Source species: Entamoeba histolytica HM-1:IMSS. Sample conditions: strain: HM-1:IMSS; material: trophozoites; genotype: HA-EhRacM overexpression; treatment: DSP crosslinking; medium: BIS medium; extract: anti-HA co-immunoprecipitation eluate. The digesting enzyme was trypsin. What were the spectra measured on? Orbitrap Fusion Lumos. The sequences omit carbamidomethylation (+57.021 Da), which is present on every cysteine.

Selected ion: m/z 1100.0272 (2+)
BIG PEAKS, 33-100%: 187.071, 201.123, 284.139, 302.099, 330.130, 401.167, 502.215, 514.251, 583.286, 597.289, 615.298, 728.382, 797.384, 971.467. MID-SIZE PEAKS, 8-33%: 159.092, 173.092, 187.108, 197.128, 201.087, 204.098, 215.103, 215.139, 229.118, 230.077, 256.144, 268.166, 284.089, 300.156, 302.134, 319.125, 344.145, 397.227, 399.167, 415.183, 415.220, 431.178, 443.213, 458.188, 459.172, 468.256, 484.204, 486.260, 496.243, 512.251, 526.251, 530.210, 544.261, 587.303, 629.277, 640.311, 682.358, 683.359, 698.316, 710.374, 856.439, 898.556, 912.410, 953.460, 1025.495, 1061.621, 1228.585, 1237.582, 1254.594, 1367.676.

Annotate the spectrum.
W immonium 159.09; int. TA 173.09; y2-NH3 187.07; int. DV-CO 187.11; b2-H2O 197.13; int. AE 201.09; int. DI-CO 201.12; y2 204.10; int. DV 215.10; b2 215.14; int. DI 229.12; int. DN 230.08; int. PW-CO 256.14; b3-H2O 268.17; int. PW 284.14; int. LAD 300.16; y3-NH3 302.10; int. TAE 302.13; y3 319.13; int. AEE 330.13; int. DID 344.15; int. DPW 399.17; int. AEEA 401.17; y4-NH3 415.18; b4 415.22; int. TAEE 431.18; int. EEAL 443.21; int. DIDN 458.19; int. DPWL 512.25; b5-H2O 526.25; y5-NH3 530.21; b5 544.26; int. PWLAD 583.29; a6 587.30; b6-H2O 597.29; b6 615.30; y6-NH3 629.28; int. PWLADV 682.36; b7-H2O 710.37; b7 728.38; b8 856.44; b9-H2O 953.46; b9 971.47; y11 1228.59; b11-NH3 1237.58; b11 1254.59; b12 1367.68

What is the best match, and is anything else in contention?
LTAEEALQDPWLADVDIDNA
Match probability: 99%

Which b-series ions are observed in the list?
b2, b4, b5, b6, b7, b8, b9, b11 and b12.

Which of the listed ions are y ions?
y2, y3 and y11.